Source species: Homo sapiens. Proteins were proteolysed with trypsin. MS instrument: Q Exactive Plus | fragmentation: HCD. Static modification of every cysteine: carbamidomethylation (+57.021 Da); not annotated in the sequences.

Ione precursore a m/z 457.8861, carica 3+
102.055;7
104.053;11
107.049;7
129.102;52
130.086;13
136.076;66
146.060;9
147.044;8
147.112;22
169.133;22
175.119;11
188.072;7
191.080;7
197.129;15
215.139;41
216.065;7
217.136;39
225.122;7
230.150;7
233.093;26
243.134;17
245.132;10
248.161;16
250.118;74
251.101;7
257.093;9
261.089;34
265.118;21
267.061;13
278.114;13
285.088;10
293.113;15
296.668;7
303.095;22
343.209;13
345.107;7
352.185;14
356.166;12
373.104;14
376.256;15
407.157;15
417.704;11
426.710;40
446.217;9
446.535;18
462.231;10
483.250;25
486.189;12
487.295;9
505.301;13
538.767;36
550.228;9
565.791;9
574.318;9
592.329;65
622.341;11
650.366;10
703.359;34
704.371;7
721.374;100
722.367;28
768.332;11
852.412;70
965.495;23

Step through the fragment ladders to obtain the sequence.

For the precursor at m/z 457.8861 in charge state 3+, the neutral mass is 1370.636 Da.

From the C-terminus, the y series, with water plus one proton (19.018) as its origin:
y1 147.112: +128.094 = K
y2 248.161: +101.049 = T
y3 376.256: +128.095 = K
y4 505.301: +129.045 = E
y5 592.329: +87.028 = S
y6 721.374: +129.045 = E
y7 852.412: +131.038 = M
y8 965.495: +113.083 = L/I
Remainder from the last y ion to MH+: 406.15 = an unread stretch

b ladder as read from the N-terminus, with a proton (1.007) as the base:
b2 278.114: +277.107 = perhaps N + Y (order unknown)
b3 407.157: +129.043 = E

That gives {277.107}ELMESEKTK; these steps do not settle the rest. Each L may be isoleucine.

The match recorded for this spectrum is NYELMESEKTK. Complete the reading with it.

NY accounts for the 277.107 gap (calc. 277.106).
Its calculated mass is 1370.639 Da, and the precursor gives 1370.636.

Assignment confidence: confident
Identified fragments:
102.055,immonium E
104.053,immonium M
129.102,y1-H2O
130.086,y1-NH3
136.076,immonium Y
147.112,y1
215.139,int EL-CO
217.136,int LM-CO
225.122,int EL-H2O
230.150,y2-H2O
243.134,int EL
245.132,int LM
248.161,y2
250.118,a2
261.089,b2-NH3
265.118,int YE-CO
278.114,b2
293.113,int YE
296.668,y5++
352.185,y6-H2O++
376.256,y3
407.157,b3
417.704,y7-H2O++
426.710,y7++
483.250,y8++
487.295,y4-H2O
505.301,y4
538.767,y9-H2O++
574.318,y5-H2O
592.329,y5
703.359,y6-H2O
721.374,y6
852.412,y7
965.495,y8